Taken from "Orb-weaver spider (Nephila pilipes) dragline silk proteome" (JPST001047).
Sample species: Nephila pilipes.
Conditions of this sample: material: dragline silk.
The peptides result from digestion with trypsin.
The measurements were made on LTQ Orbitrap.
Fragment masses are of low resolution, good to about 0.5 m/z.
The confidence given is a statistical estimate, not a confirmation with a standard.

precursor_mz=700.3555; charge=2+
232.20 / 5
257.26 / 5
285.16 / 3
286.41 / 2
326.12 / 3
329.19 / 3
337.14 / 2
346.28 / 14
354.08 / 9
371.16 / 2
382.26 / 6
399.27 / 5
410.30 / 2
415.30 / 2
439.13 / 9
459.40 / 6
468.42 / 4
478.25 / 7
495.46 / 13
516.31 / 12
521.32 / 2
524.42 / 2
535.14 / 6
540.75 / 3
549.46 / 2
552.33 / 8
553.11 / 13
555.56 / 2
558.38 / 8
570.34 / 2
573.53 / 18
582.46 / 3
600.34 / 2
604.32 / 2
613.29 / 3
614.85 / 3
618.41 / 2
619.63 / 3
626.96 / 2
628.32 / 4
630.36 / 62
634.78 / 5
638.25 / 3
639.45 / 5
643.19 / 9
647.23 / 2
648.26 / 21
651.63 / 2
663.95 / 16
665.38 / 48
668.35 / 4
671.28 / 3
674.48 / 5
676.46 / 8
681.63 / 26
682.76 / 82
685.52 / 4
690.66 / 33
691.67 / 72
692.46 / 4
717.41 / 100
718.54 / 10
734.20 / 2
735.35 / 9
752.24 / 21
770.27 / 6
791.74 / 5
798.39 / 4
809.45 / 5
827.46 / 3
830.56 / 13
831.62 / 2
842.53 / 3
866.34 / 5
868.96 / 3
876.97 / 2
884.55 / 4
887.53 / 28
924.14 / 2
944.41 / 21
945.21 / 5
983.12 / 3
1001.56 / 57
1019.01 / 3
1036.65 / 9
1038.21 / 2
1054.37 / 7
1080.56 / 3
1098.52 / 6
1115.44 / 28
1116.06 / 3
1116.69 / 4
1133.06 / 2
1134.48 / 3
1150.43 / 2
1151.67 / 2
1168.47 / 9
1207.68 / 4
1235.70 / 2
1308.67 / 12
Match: GGGLNGGGLSGGGLNGR
Match confidence: high
Molecular formula: C55H94N22O21
Monoisotopic mass: 1398.6964 Da
Backbone bonds with an ion: 13 of 16
From protein: Uncharacterized protein (NPIL_72661, A0A8X6MMH5)
Residues: 125-141
Taxon: Nephila pilipes
Residues the ladder does not order: G16-R17
Assignments: 232.20 (y2+), 257.26 (a4+), 285.16 (b4+), 329.19 (y3-NH3+), 346.28 (y3+), 382.26 (b5-NH3+), 399.27 (b5+), 439.13 (b6-NH3+), 459.40 (y4+), 516.31 (y5+), 552.33 (b8-H2O+), 570.34 (b8+), 573.53 (y6+), 614.85 (y14++), 630.36 (y7+), 665.38 (b9-H2O+), 691.67 (p-H2O++), 717.41 (y8+), 718.54 (y8+ 13C), 809.45 (b11-H2O+), 827.46 (b11+), 830.56 (y9+), 831.62 (y9+ 13C), 884.55 (b12+), 887.53 (y10+), 944.41 (y11+), 1001.56 (y12+), 1036.65 (b14-H2O+), 1168.47 (b15+), 1207.68 (b16-H2O+)